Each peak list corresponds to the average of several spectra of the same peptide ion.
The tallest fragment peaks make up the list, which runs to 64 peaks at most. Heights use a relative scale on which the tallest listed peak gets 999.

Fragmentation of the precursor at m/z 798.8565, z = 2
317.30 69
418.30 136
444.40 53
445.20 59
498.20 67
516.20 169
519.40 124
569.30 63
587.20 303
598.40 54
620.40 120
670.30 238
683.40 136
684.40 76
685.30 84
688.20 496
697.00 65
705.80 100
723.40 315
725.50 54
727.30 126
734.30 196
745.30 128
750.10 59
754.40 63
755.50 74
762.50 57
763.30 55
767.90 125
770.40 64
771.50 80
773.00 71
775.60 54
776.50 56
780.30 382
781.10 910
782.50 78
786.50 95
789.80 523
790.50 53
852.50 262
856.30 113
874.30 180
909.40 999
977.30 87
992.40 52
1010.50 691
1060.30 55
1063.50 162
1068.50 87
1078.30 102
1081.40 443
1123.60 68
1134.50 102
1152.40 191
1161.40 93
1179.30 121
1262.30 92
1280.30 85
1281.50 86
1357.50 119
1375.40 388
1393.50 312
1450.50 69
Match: DAEEAATGECTTTLGK
Assignment confidence: firm
Elemental formula: C63H105N17O29S | Theoretical neutral mass: 1595.6985 Da | Explained intensity: 65% | Cleavages seen: 14 of 15
Ion assignments:
317.30: y3
418.30: y4
445.20: b4
498.20: b5-H2O
516.20: b5
519.40: y5
569.30: b6-H2O
587.20: b6
620.40: y6
670.30: b7-H2O
688.20: b7
705.80: y14^2
723.40: y7
727.30: b8-H2O
745.30: b8
789.80: p-H2O^2
852.50: y8
856.30: b9-H2O
874.30: b9
909.40: y9
977.30: b10
992.40: y10-H2O
1010.50: y10
1060.30: b11-H2O
1063.50: y11-H2O
1078.30: b11
1081.40: y11
1134.50: y12-H2O
1152.40: y12
1161.40: b12-H2O
1179.30: b12
1281.50: y13
1393.50: b14
1450.50: b15

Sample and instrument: Organism(s): Rattus norvegicus. The fragments were produced by CID. Fragments were measured at unit resolution, so match them within 0.5 m/z.